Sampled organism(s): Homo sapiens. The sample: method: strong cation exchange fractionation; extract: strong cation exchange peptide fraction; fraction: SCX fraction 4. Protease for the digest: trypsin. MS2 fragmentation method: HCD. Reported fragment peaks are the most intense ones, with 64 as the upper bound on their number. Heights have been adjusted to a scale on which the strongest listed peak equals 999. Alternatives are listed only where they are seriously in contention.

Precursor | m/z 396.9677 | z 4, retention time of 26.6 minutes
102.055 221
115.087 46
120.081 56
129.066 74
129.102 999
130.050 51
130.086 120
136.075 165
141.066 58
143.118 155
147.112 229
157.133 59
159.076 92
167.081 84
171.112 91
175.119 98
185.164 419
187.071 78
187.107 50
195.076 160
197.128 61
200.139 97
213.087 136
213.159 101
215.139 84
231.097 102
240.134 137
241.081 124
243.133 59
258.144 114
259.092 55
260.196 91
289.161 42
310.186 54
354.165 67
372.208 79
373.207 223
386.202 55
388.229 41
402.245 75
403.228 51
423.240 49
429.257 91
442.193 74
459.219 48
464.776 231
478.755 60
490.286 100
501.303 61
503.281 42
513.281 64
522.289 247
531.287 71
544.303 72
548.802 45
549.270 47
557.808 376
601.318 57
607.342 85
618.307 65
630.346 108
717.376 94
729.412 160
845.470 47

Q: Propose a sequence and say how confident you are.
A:
#1 EELVADAKVEKPEK, probability 0.99

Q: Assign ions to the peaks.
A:
102.055: a1
129.102: y1-H2O
130.086: y1-NH3
147.112: y1
187.107: y3++
231.097: a2
241.081: b2-H2O
258.144: y2-H2O
259.092: b2
310.186: y8+++
354.165: b3-H2O
372.208: y10+++
373.207: y3
386.202: int ADAK
429.257: y7++
464.776: y8++
501.303: y4
513.281: y9-H2O++
522.289: y9++
548.802: y10-H2O++
557.808: y10++
607.342: y11++
630.346: y5
729.412: y6
Looks chimeric with: VLEKVDVEQK, 3+, precursor 396.23. Ions: b2 213.159, y4 503.281, y5 618.307, y6 717.376, y7 845.470